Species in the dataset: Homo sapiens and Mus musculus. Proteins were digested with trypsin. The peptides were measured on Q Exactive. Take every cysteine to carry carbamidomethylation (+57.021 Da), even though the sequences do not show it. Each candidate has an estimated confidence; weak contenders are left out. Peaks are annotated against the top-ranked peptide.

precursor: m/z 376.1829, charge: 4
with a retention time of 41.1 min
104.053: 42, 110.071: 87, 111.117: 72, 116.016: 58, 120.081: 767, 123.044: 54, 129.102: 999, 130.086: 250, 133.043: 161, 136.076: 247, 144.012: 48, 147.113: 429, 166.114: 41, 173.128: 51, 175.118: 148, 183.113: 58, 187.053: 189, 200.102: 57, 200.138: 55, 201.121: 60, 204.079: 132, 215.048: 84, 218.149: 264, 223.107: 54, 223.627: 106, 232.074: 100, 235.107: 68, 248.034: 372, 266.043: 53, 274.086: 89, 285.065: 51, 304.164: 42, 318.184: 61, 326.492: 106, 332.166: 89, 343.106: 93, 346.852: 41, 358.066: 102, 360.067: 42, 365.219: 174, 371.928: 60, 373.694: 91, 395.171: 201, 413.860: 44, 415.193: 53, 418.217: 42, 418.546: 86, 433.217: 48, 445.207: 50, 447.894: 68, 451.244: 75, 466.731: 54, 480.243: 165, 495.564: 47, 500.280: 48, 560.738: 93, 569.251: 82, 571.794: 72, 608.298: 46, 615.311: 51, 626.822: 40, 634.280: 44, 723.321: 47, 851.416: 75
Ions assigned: imm(F) 120.081; y_1-H2O 129.102; y_1-NH3 130.086; a_1 133.043; imm(Y) 136.076; y_1 147.113; y_3++ 183.113; internal AQ 200.102; y_2-H2O 200.138; y_2-NH3 201.121; a_2 204.079; y_2 218.149; b_2 232.074; b_3-NH3 343.106; y_3 365.219; prec-NH3++++ 371.928; y_12+++ 447.894; y_4 480.243; b_10-NH3++ 560.738; b_10++ 569.251; y_10++ 571.794; y_6 608.298; y_11-H2O++ 626.822; b_11-NH3++ 634.280; y_7 723.321; y_8 851.416
Leading candidate: CAQYKKDGADFAK 99%
Formula: C65H100N18O21S; Theoretical neutral mass: 1500.7031 Da; Explained intensity: 60%; Observed mass: 1500.702 Da